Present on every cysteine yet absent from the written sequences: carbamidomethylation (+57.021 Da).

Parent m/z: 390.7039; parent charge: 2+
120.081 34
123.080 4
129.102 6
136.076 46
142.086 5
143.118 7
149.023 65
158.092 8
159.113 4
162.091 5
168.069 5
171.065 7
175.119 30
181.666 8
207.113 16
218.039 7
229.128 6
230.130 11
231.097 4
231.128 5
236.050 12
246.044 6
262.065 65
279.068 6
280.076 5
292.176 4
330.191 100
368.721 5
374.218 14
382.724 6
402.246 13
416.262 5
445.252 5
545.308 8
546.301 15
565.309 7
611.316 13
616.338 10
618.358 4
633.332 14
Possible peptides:
1. FSTNGVR (prob. 98%)
Molecular formula: C33H53N11O11; Calculated mass: 779.3926 Da; Cleavages seen: 4 of 6; Protein's organism: Mycobacterium tuberculosis; Precursor neutral mass: 779.393 Da; Order taken from the database: N4-V6
Ions assigned:
* 120.081 = immonium F
* 158.092 = y1-NH3
* 175.119 = y1
* 207.113 = a2
* 445.252 = y4
* 546.301 = y5
* 633.332 = y6

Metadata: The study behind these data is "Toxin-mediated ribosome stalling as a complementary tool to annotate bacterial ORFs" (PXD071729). The sample derives from Mycobacterium tuberculosis H37Rv. The digesting enzyme was trypsin. Data were collected on Orbitrap Eclipse.